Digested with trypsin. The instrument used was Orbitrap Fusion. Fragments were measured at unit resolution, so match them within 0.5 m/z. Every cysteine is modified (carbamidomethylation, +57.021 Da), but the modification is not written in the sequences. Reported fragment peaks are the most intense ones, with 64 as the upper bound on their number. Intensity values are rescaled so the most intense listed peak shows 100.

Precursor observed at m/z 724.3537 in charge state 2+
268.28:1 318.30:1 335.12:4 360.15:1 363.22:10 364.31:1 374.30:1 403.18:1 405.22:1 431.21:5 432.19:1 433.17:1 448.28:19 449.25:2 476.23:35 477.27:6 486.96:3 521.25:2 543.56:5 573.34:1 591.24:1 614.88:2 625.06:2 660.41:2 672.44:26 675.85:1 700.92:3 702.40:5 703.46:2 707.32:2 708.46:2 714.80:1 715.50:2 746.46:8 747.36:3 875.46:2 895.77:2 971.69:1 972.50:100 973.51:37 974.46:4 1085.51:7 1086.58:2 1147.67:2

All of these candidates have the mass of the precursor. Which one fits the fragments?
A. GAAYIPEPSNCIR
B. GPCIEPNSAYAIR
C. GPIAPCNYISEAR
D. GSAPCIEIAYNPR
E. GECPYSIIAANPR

GAAYIPEPSNCIR, candidate A. b and y ions that find a matching peak: 13 for A, 0 for B, 2 for C, 2 for D and 0 for E.

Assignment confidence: 99%
Peak identities:
- 448.28: y3
- 746.46: y6
- 972.50: y8
- 486.96: y8(2+)
- 1085.51: y9
- 543.56: y9(2+)
- 660.41: y11(2+)
- 363.22: b4
- 476.23: b5
- 573.34: b6
- 702.40: b7
- 431.21: y3-NH3
- 335.12: a4
- 715.50: precursor-H2O(2+)
- 364.31: b4 iso1
- 432.19: y3-NH3 iso1
- 449.25: y3 iso1
- 477.27: b5 iso1
- 703.46: b7 iso1
- 747.36: y6 iso1
- 973.51: y8 iso1
- 1086.58: y9 iso1